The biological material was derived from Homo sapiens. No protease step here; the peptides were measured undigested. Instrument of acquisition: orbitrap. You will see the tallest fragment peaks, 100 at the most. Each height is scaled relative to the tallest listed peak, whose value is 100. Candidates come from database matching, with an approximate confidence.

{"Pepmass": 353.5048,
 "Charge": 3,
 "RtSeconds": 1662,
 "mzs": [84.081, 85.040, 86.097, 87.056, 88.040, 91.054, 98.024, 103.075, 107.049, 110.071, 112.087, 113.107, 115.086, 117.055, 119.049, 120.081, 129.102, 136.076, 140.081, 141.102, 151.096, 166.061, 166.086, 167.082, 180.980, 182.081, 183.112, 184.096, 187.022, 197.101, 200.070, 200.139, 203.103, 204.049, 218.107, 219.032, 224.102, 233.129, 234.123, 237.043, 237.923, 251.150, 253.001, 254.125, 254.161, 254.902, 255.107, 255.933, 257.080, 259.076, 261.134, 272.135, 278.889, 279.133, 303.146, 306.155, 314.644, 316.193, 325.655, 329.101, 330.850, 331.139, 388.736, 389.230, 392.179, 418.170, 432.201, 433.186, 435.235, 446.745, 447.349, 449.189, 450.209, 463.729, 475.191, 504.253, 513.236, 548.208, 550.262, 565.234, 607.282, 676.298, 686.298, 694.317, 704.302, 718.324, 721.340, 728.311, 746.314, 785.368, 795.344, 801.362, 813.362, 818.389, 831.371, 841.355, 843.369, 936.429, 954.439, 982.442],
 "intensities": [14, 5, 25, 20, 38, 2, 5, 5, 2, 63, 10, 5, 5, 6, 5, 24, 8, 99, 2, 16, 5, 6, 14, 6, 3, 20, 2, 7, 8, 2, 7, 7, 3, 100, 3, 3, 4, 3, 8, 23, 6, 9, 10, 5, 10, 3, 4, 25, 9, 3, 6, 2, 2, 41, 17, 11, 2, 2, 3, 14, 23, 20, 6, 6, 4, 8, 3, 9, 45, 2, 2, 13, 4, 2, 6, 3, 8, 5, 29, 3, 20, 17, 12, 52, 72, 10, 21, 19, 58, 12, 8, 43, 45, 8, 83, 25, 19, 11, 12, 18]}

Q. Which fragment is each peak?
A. 182.08 (y1+ +Y) | 279.13 (y2+ +P) | 435.24 (y3+ +R) | 550.26 (y4+ +D) | 607.28 (y5+ +G) | 694.32 (y6+ +S) | 831.37 (y7+ +H) | 676.30 (y6-H2O+) | 813.36 (y7-H2O+) | 463.73 (y8-H2O++) | 87.06 (a1+) | 200.14 (a2+) | 86.10 (immonium L/I) | 88.04 (immonium D) | 110.07 (immonium H) | 112.09 (immonium R-NH3) | 136.08 (immonium Y)

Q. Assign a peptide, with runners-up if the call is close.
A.
1. NIHSGDRPY, firm

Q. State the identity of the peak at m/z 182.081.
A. What appears at m/z 182.081 is y1+, namely the last residue (Y), charge 1+.